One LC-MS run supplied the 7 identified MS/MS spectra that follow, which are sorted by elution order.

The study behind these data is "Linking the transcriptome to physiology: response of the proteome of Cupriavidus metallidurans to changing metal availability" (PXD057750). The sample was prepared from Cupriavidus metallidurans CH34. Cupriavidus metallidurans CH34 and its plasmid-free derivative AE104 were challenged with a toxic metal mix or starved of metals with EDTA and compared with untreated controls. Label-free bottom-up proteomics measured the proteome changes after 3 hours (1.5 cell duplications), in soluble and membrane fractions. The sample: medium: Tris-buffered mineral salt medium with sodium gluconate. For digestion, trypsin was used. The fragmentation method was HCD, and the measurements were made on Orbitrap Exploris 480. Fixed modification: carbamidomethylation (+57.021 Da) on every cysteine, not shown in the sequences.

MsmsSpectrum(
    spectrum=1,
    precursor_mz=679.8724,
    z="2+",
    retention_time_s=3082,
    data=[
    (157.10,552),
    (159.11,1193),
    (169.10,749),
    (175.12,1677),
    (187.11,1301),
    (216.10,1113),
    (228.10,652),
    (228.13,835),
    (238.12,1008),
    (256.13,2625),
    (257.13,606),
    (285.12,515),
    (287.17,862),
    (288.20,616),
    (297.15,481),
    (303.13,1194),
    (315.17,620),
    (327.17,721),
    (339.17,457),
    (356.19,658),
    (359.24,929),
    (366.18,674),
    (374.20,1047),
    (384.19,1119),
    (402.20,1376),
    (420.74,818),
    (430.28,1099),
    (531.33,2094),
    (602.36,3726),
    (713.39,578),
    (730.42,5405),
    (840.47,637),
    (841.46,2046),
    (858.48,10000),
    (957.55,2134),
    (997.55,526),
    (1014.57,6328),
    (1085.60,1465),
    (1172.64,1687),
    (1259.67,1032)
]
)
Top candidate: VSSAGVQQATAALR
Reliability: 99%
Mass error: -0.8 ppm
Intensity explained: 93%
Peaks accounted for: {"internal-GV": 157.10, "a2": 159.11, "b2-H2O": 169.10, "y1": 175.12, "b2": 187.11, "internal-SAG": 216.10, "internal-VQ": 228.13, "b3-H2O": 256.13, "internal-QQ": 257.13, "y2": 288.20, "internal-SSAG": 303.13, "internal-SAGV": 315.17, "b4-H2O": 327.17, "internal-VQQ": 356.19, "y3": 359.24, "a5": 374.20, "b5-H2O": 384.19, "b5": 402.20, "y8-H2O 2+": 420.74, "y4": 430.28, "y5": 531.33, "y6": 602.36, "y7-NH3": 713.39, "y7": 730.42, "y8-H2O": 840.47, "y8-NH3": 841.46, "y8": 858.48, "y9": 957.55, "y10-NH3": 997.55, "y10": 1014.57, "y11": 1085.60, "y12": 1172.64, "y13": 1259.67}

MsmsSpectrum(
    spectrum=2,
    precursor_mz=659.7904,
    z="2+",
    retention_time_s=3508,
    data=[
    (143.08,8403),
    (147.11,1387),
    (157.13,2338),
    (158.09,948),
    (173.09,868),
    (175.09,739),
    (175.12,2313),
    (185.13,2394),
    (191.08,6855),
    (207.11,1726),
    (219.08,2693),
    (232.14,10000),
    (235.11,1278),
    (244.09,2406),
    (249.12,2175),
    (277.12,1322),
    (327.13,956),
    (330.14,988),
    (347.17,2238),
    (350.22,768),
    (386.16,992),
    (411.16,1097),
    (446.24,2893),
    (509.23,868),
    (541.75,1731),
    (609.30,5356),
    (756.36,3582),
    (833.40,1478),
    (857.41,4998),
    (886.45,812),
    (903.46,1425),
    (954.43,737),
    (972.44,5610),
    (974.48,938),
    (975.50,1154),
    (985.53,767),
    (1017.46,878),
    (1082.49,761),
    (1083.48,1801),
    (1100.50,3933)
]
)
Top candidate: SMQDTFYVDGR
Reliability: 99%
Mass error: +0.2 ppm
Intensity explained: 66%
Peaks accounted for: {"y1-NH3": 158.09, "y1": 175.12, "a2": 191.08, "b2": 219.08, "y2": 232.14, "internal-QD": 244.09, "internal-TF": 249.12, "y3-NH3": 330.14, "y3": 347.17, "y4": 446.24, "y9-H2O 2+": 541.75, "y5": 609.30, "y6": 756.36, "y7": 857.41, "y8-H2O": 954.43, "y8": 972.44, "y9-H2O": 1082.49, "y9-NH3": 1083.48, "y9": 1100.50}

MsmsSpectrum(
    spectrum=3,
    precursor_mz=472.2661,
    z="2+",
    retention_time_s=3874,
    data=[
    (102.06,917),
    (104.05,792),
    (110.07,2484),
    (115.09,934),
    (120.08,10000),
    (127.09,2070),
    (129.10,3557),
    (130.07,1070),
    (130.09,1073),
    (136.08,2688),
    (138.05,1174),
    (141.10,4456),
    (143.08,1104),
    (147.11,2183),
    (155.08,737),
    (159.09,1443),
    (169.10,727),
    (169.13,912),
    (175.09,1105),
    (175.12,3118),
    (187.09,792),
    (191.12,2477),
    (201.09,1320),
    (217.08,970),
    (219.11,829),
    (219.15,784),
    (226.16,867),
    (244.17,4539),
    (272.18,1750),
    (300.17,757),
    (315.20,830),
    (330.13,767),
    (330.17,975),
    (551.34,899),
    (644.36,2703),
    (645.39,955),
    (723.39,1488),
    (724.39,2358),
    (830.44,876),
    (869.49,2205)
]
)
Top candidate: LWSELAPK
Reliability: 99%
Mass error: +0.2 ppm
Intensity explained: 31%
Peaks accounted for: {"Imm-E": 102.06, "y1-H2O": 129.10, "y1-NH3": 130.09, "y1": 147.11, "Imm-W": 159.09, "y2-H2O": 226.16, "y2": 244.17, "a2": 272.18, "b2": 300.17, "y3": 315.20, "internal-SEL": 330.17, "y6": 644.36, "y7": 830.44}

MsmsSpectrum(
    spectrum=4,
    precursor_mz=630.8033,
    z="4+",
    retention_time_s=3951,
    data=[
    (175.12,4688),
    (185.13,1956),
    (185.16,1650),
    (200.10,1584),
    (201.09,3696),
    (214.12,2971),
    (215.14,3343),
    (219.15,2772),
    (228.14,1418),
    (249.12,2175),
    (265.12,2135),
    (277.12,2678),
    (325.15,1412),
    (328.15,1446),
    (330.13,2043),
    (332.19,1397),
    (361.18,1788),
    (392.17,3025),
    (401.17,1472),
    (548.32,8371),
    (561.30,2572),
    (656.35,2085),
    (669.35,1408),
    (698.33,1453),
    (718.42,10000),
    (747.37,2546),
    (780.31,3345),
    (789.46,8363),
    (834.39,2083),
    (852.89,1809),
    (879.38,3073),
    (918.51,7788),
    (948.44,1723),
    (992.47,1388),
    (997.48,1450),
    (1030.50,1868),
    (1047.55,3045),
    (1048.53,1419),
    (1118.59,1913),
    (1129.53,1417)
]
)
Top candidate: AIFELNEGKHHDHLVCLDCGR
Reliability: 90%
Mass error: +1.7 ppm
Intensity explained: 22%
Peaks accounted for: {"y1": 175.12, "b2": 185.13, "b3": 332.19, "y3": 392.17, "b10-H2O 2+": 561.30, "y6": 780.31, "y7": 879.38, "y8": 992.47, "y17 2+": 1030.50, "y9": 1129.53}
Apparently also in the isolation window: AAAEEAGLPLYR, 2+, precursor 630.83. Ions: b3 214.12, y4 548.32, y6 718.42, y7 789.46, y8 918.51, y9 1047.55, y10 1118.59

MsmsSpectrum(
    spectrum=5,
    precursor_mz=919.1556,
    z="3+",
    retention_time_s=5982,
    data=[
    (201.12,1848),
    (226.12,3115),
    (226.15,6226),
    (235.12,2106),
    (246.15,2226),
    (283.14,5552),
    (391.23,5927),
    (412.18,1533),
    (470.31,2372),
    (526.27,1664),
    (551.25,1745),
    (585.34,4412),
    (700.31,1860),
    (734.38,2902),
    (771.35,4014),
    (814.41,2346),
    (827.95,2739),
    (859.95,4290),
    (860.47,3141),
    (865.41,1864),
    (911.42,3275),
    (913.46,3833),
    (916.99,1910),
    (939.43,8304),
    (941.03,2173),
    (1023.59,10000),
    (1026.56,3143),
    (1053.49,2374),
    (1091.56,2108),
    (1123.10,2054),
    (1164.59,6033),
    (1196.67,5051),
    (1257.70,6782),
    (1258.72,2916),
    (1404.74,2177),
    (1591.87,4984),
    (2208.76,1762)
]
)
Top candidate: RGGGNEEAPAPKPNALGLIVNDIPEAR
Reliability: 90%
Mass error: +1.3 ppm
Intensity explained: 40%
Peaks accounted for: {"y2": 246.15, "internal-PNA": 283.14, "y5": 585.34, "b7": 700.31, "b8": 771.35, "y7": 814.41, "y8": 913.46, "b10": 939.43, "y9": 1026.56, "b12": 1164.59, "y11": 1196.67, "y15": 1591.87}

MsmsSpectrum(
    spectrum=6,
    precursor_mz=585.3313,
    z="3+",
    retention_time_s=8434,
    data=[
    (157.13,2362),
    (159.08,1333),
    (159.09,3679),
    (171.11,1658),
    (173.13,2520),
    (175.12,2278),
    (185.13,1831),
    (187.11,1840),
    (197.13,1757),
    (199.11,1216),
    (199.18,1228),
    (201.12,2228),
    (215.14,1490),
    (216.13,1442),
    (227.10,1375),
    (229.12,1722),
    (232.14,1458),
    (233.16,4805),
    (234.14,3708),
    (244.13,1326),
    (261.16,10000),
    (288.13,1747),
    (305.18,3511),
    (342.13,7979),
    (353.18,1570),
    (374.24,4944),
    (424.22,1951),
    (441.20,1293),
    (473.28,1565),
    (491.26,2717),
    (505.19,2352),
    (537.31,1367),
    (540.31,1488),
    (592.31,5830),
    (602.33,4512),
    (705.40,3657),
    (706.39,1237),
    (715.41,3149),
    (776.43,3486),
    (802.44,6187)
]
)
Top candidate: QLQAVLDALSIEQLGR
Reliability: 90%
Mass error: -0.8 ppm
Intensity explained: 22%
Peaks accounted for: {"y1": 175.12, "y2": 232.14, "b3-NH3": 353.18, "b4-NH3": 424.22, "y4": 473.28, "b5": 540.31, "y5": 602.33, "y6": 715.41, "y7": 802.44}

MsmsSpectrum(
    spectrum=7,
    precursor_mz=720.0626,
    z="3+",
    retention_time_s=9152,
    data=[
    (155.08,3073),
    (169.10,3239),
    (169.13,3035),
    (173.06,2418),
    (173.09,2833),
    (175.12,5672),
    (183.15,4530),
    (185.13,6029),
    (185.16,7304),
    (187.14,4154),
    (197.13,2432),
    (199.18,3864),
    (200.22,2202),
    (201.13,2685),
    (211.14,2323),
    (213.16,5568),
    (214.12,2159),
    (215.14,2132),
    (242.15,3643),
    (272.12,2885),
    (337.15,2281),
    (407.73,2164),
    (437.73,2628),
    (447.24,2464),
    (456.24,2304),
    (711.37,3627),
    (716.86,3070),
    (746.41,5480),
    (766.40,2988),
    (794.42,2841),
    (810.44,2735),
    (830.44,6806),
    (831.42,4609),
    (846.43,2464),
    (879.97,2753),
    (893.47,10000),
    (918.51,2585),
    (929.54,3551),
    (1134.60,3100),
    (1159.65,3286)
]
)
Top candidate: VPAATEAAVTLGALFGNVTVEK
Reliability: 90%
Mass error: -1.0 ppm
Intensity explained: 27%
Peaks accounted for: {"a2": 169.13, "b2": 197.13, "internal-AAV": 242.15, "internal-EAA": 272.12, "y8 2+": 447.24, "b8": 711.37, "y7": 746.41, "b9": 810.44, "y8": 893.47, "y11": 1134.60}